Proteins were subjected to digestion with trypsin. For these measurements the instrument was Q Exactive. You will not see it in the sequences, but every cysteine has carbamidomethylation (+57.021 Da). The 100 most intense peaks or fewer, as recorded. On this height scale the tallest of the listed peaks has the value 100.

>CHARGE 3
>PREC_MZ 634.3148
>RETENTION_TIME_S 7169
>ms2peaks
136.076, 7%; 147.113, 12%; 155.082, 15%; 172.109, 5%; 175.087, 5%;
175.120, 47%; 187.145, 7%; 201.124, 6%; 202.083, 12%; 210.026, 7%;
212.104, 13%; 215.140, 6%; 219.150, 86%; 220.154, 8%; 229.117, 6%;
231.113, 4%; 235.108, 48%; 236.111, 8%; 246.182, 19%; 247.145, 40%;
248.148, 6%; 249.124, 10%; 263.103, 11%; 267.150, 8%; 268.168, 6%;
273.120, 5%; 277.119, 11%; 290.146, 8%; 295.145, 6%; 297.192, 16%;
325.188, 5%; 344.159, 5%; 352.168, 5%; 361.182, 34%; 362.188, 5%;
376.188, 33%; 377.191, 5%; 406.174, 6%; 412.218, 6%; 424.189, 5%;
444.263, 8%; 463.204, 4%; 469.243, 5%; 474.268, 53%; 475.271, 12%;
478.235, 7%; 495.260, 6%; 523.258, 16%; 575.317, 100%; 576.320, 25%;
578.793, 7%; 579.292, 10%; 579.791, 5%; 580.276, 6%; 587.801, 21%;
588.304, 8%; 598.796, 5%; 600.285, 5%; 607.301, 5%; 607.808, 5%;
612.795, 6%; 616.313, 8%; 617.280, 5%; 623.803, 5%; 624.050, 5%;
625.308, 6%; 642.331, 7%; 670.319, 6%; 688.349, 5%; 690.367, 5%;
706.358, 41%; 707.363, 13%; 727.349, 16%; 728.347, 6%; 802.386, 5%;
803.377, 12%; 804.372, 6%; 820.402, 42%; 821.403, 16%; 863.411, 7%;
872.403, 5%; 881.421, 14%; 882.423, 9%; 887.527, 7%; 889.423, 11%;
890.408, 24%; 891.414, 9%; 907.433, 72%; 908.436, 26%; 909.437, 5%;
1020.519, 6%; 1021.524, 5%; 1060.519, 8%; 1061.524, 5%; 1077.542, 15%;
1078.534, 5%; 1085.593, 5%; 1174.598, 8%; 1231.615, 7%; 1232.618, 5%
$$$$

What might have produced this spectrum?
FVEFFGPGLSNMTLADR
ID confidence: 0.99

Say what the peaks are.
175.120 [y1], 290.146 [y2], 361.182 [y3], 474.268 [y4], 575.317 [y5], 706.358 [y6], 820.402 [y7], 907.433 [y8], 1020.519 [y9], 1077.542 [y10], 1174.598 [y11], 587.801 [y11^2], 1231.615 [y12], 616.313 [y12^2], 247.145 [b2], 376.188 [b3], 523.258 [b4], 670.319 [b5], 727.349 [b6], 881.421 [b8], 273.120 [y2-NH3], 344.159 [y3-NH3], 688.349 [y6-H2O], 802.386 [y7-H2O], 803.377 [y7-NH3], 889.423 [y8-H2O], 890.408 [y8-NH3], 1060.519 [y10-NH3], 578.793 [y11-H2O^2], 579.292 [y11-NH3^2], 607.301 [y12-H2O^2], 863.411 [b8-H2O], 219.150 [a2], 495.260 [a4], 642.331 [a5], 155.082 [internal GP], 187.145 [internal TL-CO], 201.124 [internal LS], 202.083 [internal SN], 212.104 [internal GPG], 215.140 [internal TL], 229.117 [internal VE], 249.124 [internal EF-CO], 267.150 [internal FF-CO], 268.168 [internal PGL], 277.119 [internal EF], 295.145 [internal FF], 325.188 [internal GPGL], 352.168 [internal FFG], 424.189 [internal EFF], 469.243 [internal PGLSN], 600.285 [internal PGLSNM], 220.154 [a2 isotope], 248.148 [b2 isotope], 362.188 [y3 isotope], 377.191 [b3 isotope], 475.271 [y4 isotope], 576.320 [y5 isotope], 579.791 [y11-NH3^2 isotope], 588.304 [y11^2 isotope], 607.808 [y12-H2O^2 isotope], 707.363 [y6 isotope], 728.347 [b6 isotope], 821.403 [y7 isotope], 882.423 [b8 isotope], 891.414 [y8-NH3 isotope], 908.436 [y8 isotope], 909.437 [y8 2nd isotope], 1021.524 [y9 isotope], 1061.524 [y10-NH3 isotope], 1232.618 [y12 isotope]